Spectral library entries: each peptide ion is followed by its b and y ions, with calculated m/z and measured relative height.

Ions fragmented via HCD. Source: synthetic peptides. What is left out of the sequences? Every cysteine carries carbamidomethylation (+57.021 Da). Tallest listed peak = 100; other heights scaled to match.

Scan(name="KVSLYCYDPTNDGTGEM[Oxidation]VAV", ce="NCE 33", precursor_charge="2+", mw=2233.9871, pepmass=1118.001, mass_to_charge=[118.086, 189.123, 228.171, 288.192, 315.203, 428.287, 435.227, 564.270, 591.350, 614.289, 728.824, 751.381, 757.335, 779.360, 807.859, 836.370, 900.891, 914.444, 974.409, 1029.471, 1126.524, 1206.531, 1227.571, 1341.614, 1456.641, 1513.663], intensity=[3, 10, 11, 4, 11, 22, 9, 1, 40, 3, 2, 20, 5, 6, 3, 6, 9, 28, 5, 100, 2, 5, 9, 8, 4, 2], label=["y1", "y2", "b2", "y3", "b3", "b4", "y4", "y5", "b5", "b10 2+", "b12 2+", "b6", "b13 2+", "y8", "b14 2+", "b15 2+", "b16 2+", "b7", "b17 2+", "b8", "b9", "y12", "b10", "b11", "b12", "b13"])

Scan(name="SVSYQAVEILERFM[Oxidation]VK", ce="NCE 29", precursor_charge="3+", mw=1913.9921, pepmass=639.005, mass_to_charge=[147.113, 187.108, 246.181, 274.140, 393.217, 469.760, 526.302, 540.285, 565.262, 590.823, 640.358, 675.876, 696.386, 739.905, 821.437, 825.429, 835.416, 864.953, 914.487, 938.513, 1051.597, 1180.639, 1279.708, 1350.745], intensity=[4, 31, 2, 7, 2, 1, 2, 1, 1, 4, 9, 25, 3, 28, 18, 3, 1, 100, 1, 4, 4, 5, 2, 2], label=["y1", "b2", "y2", "b3", "y3", "y7 2+", "y8 2+", "y4", "b5", "y9 2+", "y10 2+", "y11 2+", "y5", "y12 2+", "y13 2+", "y6", "b14 2+", "y14 2+", "y15 2+", "y7", "y8", "y9", "y10", "y11"])

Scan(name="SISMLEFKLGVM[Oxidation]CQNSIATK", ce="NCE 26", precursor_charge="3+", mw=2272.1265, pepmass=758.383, mass_to_charge=[147.113, 201.123, 248.160, 288.155, 319.198, 419.196, 432.282, 461.227, 519.314, 532.280, 534.744, 633.357, 661.323, 669.331, 733.379, 761.415, 806.913, 871.434, 921.433, 921.446, 927.976, 993.496, 1037.012, 1068.481, 1224.571], intensity=[7, 33, 5, 19, 9, 6, 1, 6, 2, 4, 5, 7, 2, 5, 12, 7, 31, 55, 13, 13, 50, 18, 100, 6, 7], label=["y1", "b2", "y2", "b3", "y3", "b4", "y4", "y8 2+", "y5", "b5", "y9 2+", "y6", "b6", "y12 2+", "y13 2+", "y7", "y14 2+", "y15 2+", "b16 2+", "y8", "y16 2+", "y17 2+", "y18 2+", "y9", "y11"])

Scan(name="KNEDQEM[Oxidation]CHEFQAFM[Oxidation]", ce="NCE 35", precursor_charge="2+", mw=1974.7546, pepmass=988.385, mass_to_charge=[166.053, 243.145, 313.122, 372.188, 384.159, 487.215, 594.724, 615.273, 659.245, 732.780, 744.316, 891.351], intensity=[100, 10, 45, 9, 4, 14, 6, 4, 11, 6, 4, 4], label=["y1", "b2", "y2", "b3", "y3", "b4", "b9 2+", "b5", "b10 2+", "b11 2+", "b6", "b7"])

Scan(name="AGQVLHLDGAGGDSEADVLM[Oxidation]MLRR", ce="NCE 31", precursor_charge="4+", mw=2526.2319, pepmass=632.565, mass_to_charge=[129.066, 175.119, 257.124, 303.672, 356.193, 361.694, 374.204, 417.727, 418.236, 446.229, 446.238, 467.770, 469.277, 481.756, 510.267, 525.283, 538.778, 560.802, 565.271, 575.345, 596.291, 606.336, 625.323, 668.839, 686.995, 722.380, 724.689, 726.353, 754.863, 757.712, 783.374, 800.398, 818.893, 819.406, 834.447, 835.464, 847.403, 891.468, 904.917, 961.459, 1019.527, 1029.988, 1076.548, 1086.530], intensity=[43, 15, 46, 2, 11, 3, 2, 6, 8, 10, 10, 45, 5, 4, 2, 21, 3, 68, 2, 10, 19, 11, 37, 81, 62, 3, 31, 33, 40, 42, 100, 14, 9, 59, 12, 7, 37, 23, 39, 37, 5, 10, 3, 3], label=["b2", "y1", "b3", "b6 2+", "b4", "y5 2+", "y9 3+", "b8 2+", "y6 2+", "y11 3+", "b9 2+", "y7 2+", "b5", "b10 2+", "b11 2+", "y8 2+", "b12 2+", "y9 2+", "y16 3+", "y4", "b13 2+", "b6", "y10 2+", "y11 2+", "y19 3+", "y5", "y20 3+", "y12 2+", "y13 2+", "y21 3+", "y14 2+", "y22 3+", "y15 2+", "y23 3+", "b8", "y6", "y16 2+", "b9", "y17 2+", "y18 2+", "b11", "y19 2+", "b12", "y20 2+"])

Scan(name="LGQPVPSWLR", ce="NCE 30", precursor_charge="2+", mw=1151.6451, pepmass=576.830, mass_to_charge=[171.113, 175.119, 288.203, 299.171, 329.687, 379.221, 396.224, 427.748, 474.282, 491.777, 495.293, 561.314, 658.367, 757.436, 854.488, 982.547, 1039.568], intensity=[7, 2, 1, 16, 9, 1, 1, 4, 1, 1, 3, 2, 43, 4, 100, 1, 3], label=["b2", "y1", "y2", "b3", "y5 2+", "y6 2+", "b4", "y7 2+", "y3", "y8 2+", "b5", "y4", "y5", "y6", "y7", "y8", "y9"])

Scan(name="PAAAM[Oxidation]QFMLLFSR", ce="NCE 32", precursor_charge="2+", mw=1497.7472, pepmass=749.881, mass_to_charge=[169.097, 175.119, 240.134, 262.151, 311.171, 409.219, 458.207, 522.303, 635.388, 766.428, 913.496, 1041.555, 1188.590, 1259.628], intensity=[85, 29, 100, 26, 37, 44, 10, 48, 33, 59, 71, 71, 24, 30], label=["b2", "y1", "b3", "y2", "b4", "y3", "b5", "y4", "y5", "y6", "y7", "y8", "y9", "y10"])

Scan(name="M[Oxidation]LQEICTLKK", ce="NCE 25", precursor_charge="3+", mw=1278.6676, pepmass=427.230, mass_to_charge=[147.113, 245.173, 261.127, 275.208, 325.189, 381.731, 388.292, 389.185, 446.252, 489.340, 510.281, 518.228, 566.823, 631.312, 649.370, 762.454, 791.343, 891.497], intensity=[35, 11, 32, 26, 52, 56, 26, 23, 47, 94, 100, 59, 62, 12, 99, 18, 1, 17], label=["y1", "y4 2+", "b2", "y2", "y5 2+", "y6 2+", "y3", "b3", "y7 2+", "y4", "y8 2+", "b4", "y9 2+", "b5", "y5", "y6", "b6", "y7"])

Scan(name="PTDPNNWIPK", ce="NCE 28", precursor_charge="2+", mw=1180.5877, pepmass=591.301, mass_to_charge=[147.113, 199.108, 244.166, 314.135, 357.250, 434.737, 492.251, 542.775, 543.329, 639.273, 825.353, 868.468, 938.437, 983.495, 1084.542], intensity=[7, 23, 100, 34, 5, 7, 6, 2, 2, 7, 13, 41, 20, 24, 19], label=["y1", "b2", "y2", "b3", "y3", "y7 2+", "y8 2+", "y9 2+", "y4", "b6", "b7", "y7", "b8", "y8", "y9"])

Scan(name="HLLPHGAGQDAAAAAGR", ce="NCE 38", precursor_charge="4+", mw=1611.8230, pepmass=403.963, mass_to_charge=[175.119, 187.611, 232.140, 251.150, 299.677, 303.178, 328.187, 363.706, 364.234, 374.215, 392.217, 445.252, 456.246, 461.287, 513.759, 516.289, 549.278, 587.326, 598.346], intensity=[76, 3, 26, 92, 48, 76, 85, 40, 24, 99, 48, 100, 32, 10, 82, 48, 8, 3, 14], label=["y1", "y4 2+", "y2", "b2", "b5 2+", "y3", "b6 2+", "b7 2+", "b3", "y4", "b8 2+", "y5", "b9 2+", "b4", "b10 2+", "y6", "b11 2+", "y7", "b5"])

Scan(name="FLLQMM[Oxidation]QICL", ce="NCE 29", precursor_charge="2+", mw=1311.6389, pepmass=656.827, mass_to_charge=[132.102, 261.160, 292.133, 374.244, 405.217, 502.302, 533.275, 633.343, 780.378, 908.437, 1021.521], intensity=[14, 25, 100, 10, 3, 15, 3, 10, 16, 41, 25], label=["y1", "b2", "y2", "b3", "y3", "b4", "y4", "b5", "b6", "b7", "b8"])